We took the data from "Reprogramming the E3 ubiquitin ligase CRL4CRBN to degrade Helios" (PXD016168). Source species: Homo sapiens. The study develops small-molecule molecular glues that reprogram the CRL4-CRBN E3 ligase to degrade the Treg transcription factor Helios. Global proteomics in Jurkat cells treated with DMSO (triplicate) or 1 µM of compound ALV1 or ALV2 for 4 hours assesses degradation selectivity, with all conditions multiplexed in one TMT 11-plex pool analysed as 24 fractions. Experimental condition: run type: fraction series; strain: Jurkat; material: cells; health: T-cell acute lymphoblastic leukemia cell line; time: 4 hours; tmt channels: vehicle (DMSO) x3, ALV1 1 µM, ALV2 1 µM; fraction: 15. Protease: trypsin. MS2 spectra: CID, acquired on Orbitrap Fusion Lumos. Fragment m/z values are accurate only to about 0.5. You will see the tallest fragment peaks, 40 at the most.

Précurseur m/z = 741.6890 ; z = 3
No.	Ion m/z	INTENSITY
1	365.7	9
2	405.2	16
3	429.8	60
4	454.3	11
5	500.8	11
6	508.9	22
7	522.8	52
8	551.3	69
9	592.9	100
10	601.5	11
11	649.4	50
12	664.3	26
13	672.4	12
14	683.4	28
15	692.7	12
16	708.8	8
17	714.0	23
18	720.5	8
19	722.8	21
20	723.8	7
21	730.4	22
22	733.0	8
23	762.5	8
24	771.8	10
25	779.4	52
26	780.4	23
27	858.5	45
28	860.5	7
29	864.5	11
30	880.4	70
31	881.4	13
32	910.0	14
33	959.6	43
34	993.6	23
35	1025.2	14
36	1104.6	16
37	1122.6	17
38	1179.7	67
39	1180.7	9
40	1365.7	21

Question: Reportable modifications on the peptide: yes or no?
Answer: Yes. Present: a TMT 6/10/11-plex tag on the N-terminus, formylation on T8 and carbamidomethylation on C12.

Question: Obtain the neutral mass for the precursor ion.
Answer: The m/z less the proton mass (1.00728), all multiplied by 3, is 2222.045 Da.

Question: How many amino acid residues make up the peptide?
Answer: 16 residues.

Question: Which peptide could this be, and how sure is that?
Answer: [TMT6plex]-SHFEQWGT[Formyl]LTDC[Carbamidomethyl]VVMR
Posterior probability: 90%
Alternative assignments: -

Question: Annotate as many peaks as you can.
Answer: 405.2 y3; 664.3 y5; 779.4 y6; 880.4 y7; 993.6 y8; 1122.6 y9; 1179.7 y10; 1365.7 y11; 683.4 y11 2+; 454.3 b2; 601.5 b3; 730.4 b4; 365.7 b4 2+; 858.5 b5; 429.8 b5 2+; 522.8 b6 2+; 551.3 b7 2+; 672.4 b9 2+; 722.8 b10 2+; 860.5 b12 2+; 910.0 b13 2+; 959.6 b14 2+; 1025.2 b15 2+; 1104.6 y9-H2O; 714.0 b10-H2O 2+; 881.4 y7 13C; 1180.7 y10 13C

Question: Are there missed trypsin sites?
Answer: Zero missed sites.